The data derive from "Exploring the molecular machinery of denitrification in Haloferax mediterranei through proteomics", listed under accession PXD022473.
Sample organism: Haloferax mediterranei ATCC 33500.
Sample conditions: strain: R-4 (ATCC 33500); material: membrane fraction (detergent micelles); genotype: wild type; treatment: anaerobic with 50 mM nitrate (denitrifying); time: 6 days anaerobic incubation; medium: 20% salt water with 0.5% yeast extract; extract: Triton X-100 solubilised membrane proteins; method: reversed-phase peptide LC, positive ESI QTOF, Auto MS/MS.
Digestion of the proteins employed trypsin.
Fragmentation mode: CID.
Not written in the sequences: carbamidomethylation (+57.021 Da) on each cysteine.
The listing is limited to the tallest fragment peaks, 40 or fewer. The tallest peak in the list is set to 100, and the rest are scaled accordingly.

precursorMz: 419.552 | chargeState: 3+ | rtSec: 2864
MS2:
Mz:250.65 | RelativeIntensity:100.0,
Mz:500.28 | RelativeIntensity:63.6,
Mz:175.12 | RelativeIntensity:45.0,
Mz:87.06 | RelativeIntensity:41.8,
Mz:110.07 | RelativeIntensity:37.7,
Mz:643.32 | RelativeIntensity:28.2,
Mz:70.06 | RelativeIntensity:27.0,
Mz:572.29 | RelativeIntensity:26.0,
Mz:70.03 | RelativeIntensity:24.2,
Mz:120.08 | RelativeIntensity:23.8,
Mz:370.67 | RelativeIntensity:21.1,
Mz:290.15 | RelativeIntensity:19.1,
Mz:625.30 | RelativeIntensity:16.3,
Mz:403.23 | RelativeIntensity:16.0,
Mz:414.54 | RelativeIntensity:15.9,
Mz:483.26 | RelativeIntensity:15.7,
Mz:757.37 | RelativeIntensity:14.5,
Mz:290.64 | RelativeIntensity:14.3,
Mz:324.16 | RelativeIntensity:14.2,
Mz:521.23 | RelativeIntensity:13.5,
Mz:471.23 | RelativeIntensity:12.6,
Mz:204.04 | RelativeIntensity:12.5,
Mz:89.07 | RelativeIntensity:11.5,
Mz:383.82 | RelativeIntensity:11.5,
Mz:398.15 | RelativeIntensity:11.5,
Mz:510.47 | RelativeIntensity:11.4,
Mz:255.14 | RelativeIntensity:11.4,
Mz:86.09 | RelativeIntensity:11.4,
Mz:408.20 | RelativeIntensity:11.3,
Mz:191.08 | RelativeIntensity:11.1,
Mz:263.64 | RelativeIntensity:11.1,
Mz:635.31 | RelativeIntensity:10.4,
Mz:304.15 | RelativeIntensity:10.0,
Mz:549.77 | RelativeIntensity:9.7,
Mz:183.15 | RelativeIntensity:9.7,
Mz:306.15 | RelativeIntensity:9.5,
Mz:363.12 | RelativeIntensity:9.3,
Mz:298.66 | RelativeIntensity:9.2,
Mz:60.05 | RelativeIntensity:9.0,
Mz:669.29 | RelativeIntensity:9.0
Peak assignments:
- 175.12: y1
- 290.15: y2
- 403.23: y3
- 500.28: y4
- 250.65: y4 2+
- 324.16: b3
- 471.23: b4
- 572.29: b5
- 643.32: b6
- 757.37: b7
- 483.26: y4-NH3
- 298.66: y5-H2O 2+
- 306.15: b3-H2O
- 625.30: b6-H2O
- 370.67: b7-NH3 2+
- 70.06: Imm-P
- 86.09: Imm-L/I
- 87.06: Imm-N
- 110.07: Imm-H
- 120.08: Imm-F
Matches:
* SVHFTANPLDR, 99%
PTMs: none | Elemental formula: C55H85N17O17 | Protein: Probable respiratory nitrate reductase subunit cytochrome b-561 (narC, I3R9N1) | Taxon: Haloferax mediterranei | Measured neutral mass: 1255.634 Da